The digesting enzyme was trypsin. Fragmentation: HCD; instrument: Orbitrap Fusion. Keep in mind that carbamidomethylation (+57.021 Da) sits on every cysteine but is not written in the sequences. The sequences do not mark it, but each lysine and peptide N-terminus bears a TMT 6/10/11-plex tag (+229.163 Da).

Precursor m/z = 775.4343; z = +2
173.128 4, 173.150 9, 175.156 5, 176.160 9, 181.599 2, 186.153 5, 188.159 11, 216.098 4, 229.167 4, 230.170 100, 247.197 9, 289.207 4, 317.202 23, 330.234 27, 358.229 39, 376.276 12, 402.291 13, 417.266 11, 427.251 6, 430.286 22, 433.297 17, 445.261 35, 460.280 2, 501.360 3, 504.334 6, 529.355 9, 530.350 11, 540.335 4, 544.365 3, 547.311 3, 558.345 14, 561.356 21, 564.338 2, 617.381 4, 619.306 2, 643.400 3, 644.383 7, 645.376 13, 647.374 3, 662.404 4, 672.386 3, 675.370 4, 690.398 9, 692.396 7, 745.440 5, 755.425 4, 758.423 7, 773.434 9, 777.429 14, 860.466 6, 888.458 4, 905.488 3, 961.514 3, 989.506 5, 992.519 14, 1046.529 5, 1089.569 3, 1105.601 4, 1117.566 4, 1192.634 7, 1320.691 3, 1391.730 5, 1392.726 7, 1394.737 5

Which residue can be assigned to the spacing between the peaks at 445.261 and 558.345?
The match is leucine or isoleucine (L/I): gap 113.084, residue mass 113.084.

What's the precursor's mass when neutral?
1548.854 Da; that is (m/z − 1.00728) times 2.

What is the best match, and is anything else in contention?
QSLSQSEGAGK
Confidence: confident

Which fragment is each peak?
216.10: int(SQ); 230.17: cleaved tag; 330.23: a1+; 358.23: b1+; 376.28: y1+; 417.27: a2+; 427.25: b2-H2O+; 433.30: y2+; 445.26: b2+; 504.33: y3+; 530.35: a3+; 540.34: b3-H2O+; 558.35: b3+; 561.36: y4+; 617.38: a4+; 645.38: b4+; 672.39: y5-H2O+; 690.40: y5+; 745.44: a5+; 755.43: b5-H2O+; 773.43: b5+; 777.43: y6+; 860.47: b6+; 888.46: y7-NH3+; 905.49: y7+; 961.51: a7+; 989.51: b7+; 992.52: y8+; 1046.53: b8+; 1089.57: a9+; 1105.60: y9+; 1117.57: b9+; 1192.63: y10+

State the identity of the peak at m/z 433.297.
m/z: 433.297 | Ion: y2+ | Description: the last 2 residues (GK), charge 1+